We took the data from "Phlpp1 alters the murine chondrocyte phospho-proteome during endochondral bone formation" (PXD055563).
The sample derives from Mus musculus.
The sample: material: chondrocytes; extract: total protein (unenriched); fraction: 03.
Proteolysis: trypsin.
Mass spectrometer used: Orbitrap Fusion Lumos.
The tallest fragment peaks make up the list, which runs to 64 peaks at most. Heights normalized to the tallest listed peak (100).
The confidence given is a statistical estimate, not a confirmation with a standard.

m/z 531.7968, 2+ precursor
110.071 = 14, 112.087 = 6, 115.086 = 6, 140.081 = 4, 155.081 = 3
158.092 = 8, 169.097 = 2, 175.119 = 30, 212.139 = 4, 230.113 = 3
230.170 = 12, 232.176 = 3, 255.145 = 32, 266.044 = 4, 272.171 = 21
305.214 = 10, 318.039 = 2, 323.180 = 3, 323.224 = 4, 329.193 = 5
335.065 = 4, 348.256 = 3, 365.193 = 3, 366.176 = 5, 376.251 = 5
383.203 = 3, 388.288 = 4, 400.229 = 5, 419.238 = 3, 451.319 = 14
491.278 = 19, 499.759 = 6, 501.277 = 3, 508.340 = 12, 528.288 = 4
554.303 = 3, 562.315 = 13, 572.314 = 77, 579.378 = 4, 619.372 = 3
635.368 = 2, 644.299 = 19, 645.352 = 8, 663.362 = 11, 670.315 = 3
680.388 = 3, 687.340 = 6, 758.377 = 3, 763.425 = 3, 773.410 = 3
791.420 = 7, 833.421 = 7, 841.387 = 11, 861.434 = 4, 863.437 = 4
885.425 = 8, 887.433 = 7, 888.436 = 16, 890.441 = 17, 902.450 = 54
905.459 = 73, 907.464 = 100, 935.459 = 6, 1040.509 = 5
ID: (tmtpro)-ADATQPR (99%)
Mass error: +0.0 ppm; Share of listed intensity explained: 37%; Cleavages seen: 6 of 6; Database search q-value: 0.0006; Protein match: Gamma-tubulin complex component 4 (Tubgcp4, Q9D4F8); Location: 427-433; Residues whose order the peaks leave open: none
Annotated peaks:
112.09  imm. R-NH3
158.09  y1-NH3
175.12  y1
255.15  y2-NH3
272.17  y2
305.21  cleaved tag
348.26  a1
376.25  b1
383.20  y3-NH3
400.23  y3
491.28  b2
501.28  y4
554.30  y5-H2O
562.32  b3
572.31  y5
635.37  a4
645.35  b4-H2O
663.36  b4
670.32  y6-NH3
687.34  y6
763.43  a5
773.41  b5-H2O
791.42  b5